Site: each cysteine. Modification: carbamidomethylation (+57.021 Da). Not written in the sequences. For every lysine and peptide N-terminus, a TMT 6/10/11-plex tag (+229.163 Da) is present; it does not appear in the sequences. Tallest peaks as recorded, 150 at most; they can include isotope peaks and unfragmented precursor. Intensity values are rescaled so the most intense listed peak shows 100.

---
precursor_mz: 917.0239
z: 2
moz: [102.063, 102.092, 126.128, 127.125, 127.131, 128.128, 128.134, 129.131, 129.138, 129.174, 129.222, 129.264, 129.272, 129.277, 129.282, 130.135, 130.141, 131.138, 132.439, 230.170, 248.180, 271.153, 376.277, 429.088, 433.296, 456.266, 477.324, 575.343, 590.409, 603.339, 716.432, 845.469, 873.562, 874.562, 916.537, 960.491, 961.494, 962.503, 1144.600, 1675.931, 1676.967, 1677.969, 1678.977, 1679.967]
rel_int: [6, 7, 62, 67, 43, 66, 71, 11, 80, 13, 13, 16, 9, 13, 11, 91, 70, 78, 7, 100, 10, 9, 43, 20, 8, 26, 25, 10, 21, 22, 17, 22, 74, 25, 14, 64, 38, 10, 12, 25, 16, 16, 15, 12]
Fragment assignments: 376.277 y1+ | 477.324 y2+ | 590.409 y3+ | 873.562 y6+ | 456.266 b2+ | 603.339 b3+ | 845.469 b5+ | 960.491 b6+ | 575.343 a3+ | 230.170 tag ion | 126.128 reporter | 127.125 reporter | 127.131 reporter | 128.128 reporter | 128.134 reporter | 129.131 reporter | 129.138 reporter | 130.135 reporter | 130.141 reporter | 131.138 reporter | 874.562 y6+ isotope | 961.494 b6+ isotope | 962.503 b6+ 2nd isotope
Top hit: PEFLEDPSVLTK
Conf.: very high, 99%
PTMs: only the fixed ones; Calculated monoisotopic mass: 1832.0337 Da; Mass error: -0.3 ppm; Explained intensity: 81%; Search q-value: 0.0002; Order taken from the database: P1-E2, L4-E5, P7-V9

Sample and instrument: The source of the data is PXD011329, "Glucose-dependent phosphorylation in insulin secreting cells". The sample was prepared from Rattus norvegicus. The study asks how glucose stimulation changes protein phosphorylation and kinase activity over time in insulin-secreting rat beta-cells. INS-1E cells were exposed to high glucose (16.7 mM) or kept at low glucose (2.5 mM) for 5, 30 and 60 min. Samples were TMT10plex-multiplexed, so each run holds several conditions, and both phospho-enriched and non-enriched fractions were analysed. Sample details: strain: INS-1E; material: cell lysate; medium: Krebs-Ringer bicarbonate HEPES buffer; multiplexed conditions: high glucose 16.7 mM and low glucose 2.5 mM at 5, 30 and 60 min. The digesting enzyme was trypsin. What were the spectra measured on? LTQ Orbitrap Elite.